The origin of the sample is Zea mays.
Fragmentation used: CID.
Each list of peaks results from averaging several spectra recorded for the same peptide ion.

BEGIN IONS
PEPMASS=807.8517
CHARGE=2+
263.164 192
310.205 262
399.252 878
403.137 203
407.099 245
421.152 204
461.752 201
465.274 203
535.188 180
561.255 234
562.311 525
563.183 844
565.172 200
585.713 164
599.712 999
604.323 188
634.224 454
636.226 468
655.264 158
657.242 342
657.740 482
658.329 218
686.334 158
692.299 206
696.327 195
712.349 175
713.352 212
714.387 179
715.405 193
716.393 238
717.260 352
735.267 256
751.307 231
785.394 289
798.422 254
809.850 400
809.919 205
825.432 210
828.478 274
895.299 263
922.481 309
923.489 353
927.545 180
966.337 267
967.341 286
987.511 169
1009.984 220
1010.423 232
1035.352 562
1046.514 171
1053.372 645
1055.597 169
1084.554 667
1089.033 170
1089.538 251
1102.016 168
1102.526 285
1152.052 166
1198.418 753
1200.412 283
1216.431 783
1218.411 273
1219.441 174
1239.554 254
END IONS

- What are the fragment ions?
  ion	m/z
int PIV	310.205
y4	399.252
b3	407.099
a5	535.188
y5	562.311
b5	563.183
b6	634.224
b7-H2O	717.260
b7	735.267
b8	895.299
b9	966.337
b9 isotope	967.341
b10-H2O	1035.352
b10	1053.372
b11-H2O	1198.418
b11	1216.431

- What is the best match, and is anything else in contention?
  N[+0.9840]MC[+57.0215]GVATC[+57.0215]ASYPIVA [99%]

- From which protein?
  Cysteine proteinase 2 (CCP2, Q10717), residues 346 to 360.

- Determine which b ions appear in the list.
  b3, b5, b6, b7, b8, b9, b10 and b11.

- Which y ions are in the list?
  y4 and y5.